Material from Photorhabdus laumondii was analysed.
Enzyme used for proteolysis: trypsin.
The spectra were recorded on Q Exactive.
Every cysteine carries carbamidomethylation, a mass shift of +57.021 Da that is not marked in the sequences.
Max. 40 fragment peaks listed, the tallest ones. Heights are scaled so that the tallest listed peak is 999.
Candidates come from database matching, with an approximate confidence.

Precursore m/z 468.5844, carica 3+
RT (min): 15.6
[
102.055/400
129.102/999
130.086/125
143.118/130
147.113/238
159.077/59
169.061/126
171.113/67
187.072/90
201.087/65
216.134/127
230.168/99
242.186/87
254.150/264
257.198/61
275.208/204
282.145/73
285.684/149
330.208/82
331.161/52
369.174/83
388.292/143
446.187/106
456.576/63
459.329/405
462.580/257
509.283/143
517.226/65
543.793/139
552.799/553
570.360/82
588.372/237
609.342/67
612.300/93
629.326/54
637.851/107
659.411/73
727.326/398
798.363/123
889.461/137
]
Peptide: EGISKDDAEALKK (near certain, 99%)
Formula: C59H102N16O23
Calculated mass: 1402.7304 Da
Mass error: +0.7 ppm
Backbone bonds with an ion: 11 of 12
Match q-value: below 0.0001
Source protein: Large ribosomal subunit protein bL12 (rplL, Q7N9A5)
Protein positions: 99-111
Species: Photorhabdus laumondii
Fragment matches: 102.055: a1 | 129.102: y1-H2O | 130.086: y1-NH3 | 143.118: int. GI-CO | 147.113: y1 | 159.077: a2 | 169.061: b2-H2O | 171.113: int. GI | 187.072: b2 | 201.087: int. AE | 216.134: int. SK | 230.168: y4(2+) | 242.186: int. LK | 257.198: y2-H2O | 275.208: y2 | 282.145: b3-H2O | 285.684: y5-H2O(2+) | 330.208: y6(2+) | 331.161: int. SKD | 369.174: b4-H2O | 388.292: y3 | 446.187: int. SKDD | 459.329: y4 | 462.580: parent-H2O(3+) | 509.283: y9(2+) | 543.793: y10-H2O(2+) | 552.799: y10(2+) | 570.360: y5-H2O | 588.372: y5 | 609.342: y11(2+) | 612.300: b6-H2O | 629.326: b12(2+) | 637.851: y12(2+) | 659.411: y6 | 727.326: b7-H2O | 798.363: b8-H2O | 889.461: y8